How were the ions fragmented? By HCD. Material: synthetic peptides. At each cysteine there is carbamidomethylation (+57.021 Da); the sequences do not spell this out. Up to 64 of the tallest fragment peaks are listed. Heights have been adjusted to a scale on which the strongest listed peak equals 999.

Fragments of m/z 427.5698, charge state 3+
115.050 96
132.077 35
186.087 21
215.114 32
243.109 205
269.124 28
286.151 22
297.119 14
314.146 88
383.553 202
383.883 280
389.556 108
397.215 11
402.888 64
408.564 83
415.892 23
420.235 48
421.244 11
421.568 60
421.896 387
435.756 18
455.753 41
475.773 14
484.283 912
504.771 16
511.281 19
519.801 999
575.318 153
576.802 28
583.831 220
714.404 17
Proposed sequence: GGQAPRPGARWK (0.90)
Modifications: none; Molecular formula: C56H89N21O14; Precursor mass error: -1.7 ppm; Intensity explained: 81%; Cleavages seen: 6 of 11; Precursor neutral mass: 1279.688 Da; Order taken from the database: P7-K12
Explained peaks: b2 115.050 | int GQ 186.087 | a3 215.114 | b3 243.109 | a4 286.151 | b4-NH3 297.119 | b4 314.146 | y10(3+) 389.556 | y11(3+) 408.564 | prec-H2O(3+) 421.568 | prec-NH3(3+) 421.896 | y7(2+) 435.756 | y8-NH3(2+) 475.773 | y8(2+) 484.283 | y9(2+) 519.801 | y10-NH3(2+) 575.318 | y10(2+) 583.831 | y6 714.404